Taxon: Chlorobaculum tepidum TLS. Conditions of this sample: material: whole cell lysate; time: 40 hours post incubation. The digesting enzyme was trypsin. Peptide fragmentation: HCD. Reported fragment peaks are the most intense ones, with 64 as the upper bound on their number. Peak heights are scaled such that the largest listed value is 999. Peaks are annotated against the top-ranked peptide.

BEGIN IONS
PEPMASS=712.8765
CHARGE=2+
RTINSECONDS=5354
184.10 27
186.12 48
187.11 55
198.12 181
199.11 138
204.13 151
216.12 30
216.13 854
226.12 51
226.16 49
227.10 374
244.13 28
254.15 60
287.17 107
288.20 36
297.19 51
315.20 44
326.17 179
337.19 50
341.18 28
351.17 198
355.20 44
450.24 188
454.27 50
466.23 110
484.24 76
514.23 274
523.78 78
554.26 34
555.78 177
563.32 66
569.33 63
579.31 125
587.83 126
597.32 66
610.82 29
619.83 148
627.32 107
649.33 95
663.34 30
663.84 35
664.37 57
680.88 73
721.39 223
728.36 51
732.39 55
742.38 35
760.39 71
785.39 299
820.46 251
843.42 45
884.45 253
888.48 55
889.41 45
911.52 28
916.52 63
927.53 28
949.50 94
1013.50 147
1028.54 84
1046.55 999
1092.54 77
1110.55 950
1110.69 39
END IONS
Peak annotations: 186.12 [y2-H2O], 187.11 [b2], 204.13 [y2], 287.17 [y3-CH4SO], 297.19 [b3-H2O], 315.20 [b3], 326.17 [PEV internal], 337.19 [KPE-H2O internal], 351.17 [y3], 355.20 [KPE internal], 450.24 [y4-CH4SO], 454.27 [KPEV internal], 484.24 [PEVGT internal], 514.23 [y4], 523.78 [y10-CH4SO^2], 555.78 [y10^2], 563.32 [y5-CH4SO], 587.83 [y11-CH4SO^2], 597.32 [PEVGTI internal], 610.82 [y11-H2O^2], 619.83 [y11^2], 627.32 [y5], 663.34 [y12^2], 663.84 [y12^2 13C], 664.37 [y6-CH4SO], 680.88 [p-CH4SO^2], 721.39 [y7-CH4SO], 728.36 [y6], 785.39 [y7], 820.46 [y8-CH4SO], 884.45 [y8], 911.52 [b9], 949.50 [y9-CH4SO], 1013.50 [y9], 1046.55 [y10-CH4SO], 1092.54 [y10-H2O], 1110.55 [y10]
Sequence: VSKPEVGTIYM[Oxidation]GK - 99%
Modifications: oxidation on M11; Formula: C63H105N15O20S; Monoisotopic mass: 1423.7381 Da; Error: +0.2 ppm; Intensity explained: 68%; Cleavages seen: 11 of 12; Taxon: Chlorobaculum tepidum; Neutral mass: 1423.738 Da; Peptide ends: one end was not made by the enzyme; Residues whose order the peaks leave open: G12-K13